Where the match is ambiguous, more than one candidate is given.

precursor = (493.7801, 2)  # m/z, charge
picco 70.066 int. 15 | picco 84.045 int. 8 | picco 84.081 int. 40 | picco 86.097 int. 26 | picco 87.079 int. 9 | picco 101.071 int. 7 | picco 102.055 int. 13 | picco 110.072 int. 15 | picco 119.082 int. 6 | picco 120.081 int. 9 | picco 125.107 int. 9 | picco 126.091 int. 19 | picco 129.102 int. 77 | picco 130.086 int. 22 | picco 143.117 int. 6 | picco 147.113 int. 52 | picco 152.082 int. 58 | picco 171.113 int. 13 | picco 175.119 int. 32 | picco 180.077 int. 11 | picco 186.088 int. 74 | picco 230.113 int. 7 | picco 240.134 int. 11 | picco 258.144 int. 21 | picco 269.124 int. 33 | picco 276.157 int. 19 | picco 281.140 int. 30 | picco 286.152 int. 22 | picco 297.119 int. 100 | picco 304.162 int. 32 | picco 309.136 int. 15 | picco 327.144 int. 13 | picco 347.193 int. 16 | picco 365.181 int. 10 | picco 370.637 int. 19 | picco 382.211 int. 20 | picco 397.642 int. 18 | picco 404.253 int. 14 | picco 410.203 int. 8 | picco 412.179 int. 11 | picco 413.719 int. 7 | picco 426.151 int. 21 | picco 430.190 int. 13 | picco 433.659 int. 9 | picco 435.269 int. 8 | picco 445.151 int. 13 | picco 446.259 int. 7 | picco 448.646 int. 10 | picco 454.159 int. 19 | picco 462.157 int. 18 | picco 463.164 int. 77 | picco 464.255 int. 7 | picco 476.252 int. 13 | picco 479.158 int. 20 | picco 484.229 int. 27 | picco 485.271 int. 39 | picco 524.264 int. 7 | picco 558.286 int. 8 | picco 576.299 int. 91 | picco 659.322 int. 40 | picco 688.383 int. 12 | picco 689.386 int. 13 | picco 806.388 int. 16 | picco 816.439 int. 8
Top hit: [Acetyl]-KQEIVAEK
Probability: 0.90
Bonds covered: 6 of 7
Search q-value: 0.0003
Measured neutral mass: 985.546 Da
Order not fixed by the main ion series: E3-I4
Interpreted peaks: E-H2O immonium at 84.045; K-NH3 immonium at 84.081; L/I immonium at 86.097; Q immonium at 101.071; E immonium at 102.055; y1-H2O at 129.102; y1-NH3 at 130.086; a1 at 143.117; y1 at 147.113; b1 at 171.113; y2-H2O at 258.144; y2 at 276.157; y3 at 347.193; b3-H2O at 410.203; y4 at 446.259; parent-NH3^2+ at 485.271; b4-NH3 at 524.264; y6 at 688.383; y7 at 816.439

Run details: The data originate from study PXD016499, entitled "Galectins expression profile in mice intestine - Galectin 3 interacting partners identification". The sample under study is from Mus musculus. Sample conditions: strain: C57BL/6; material: jejunum enterocytes. Digestion of the proteins employed trypsin. Fragmentation = HCD.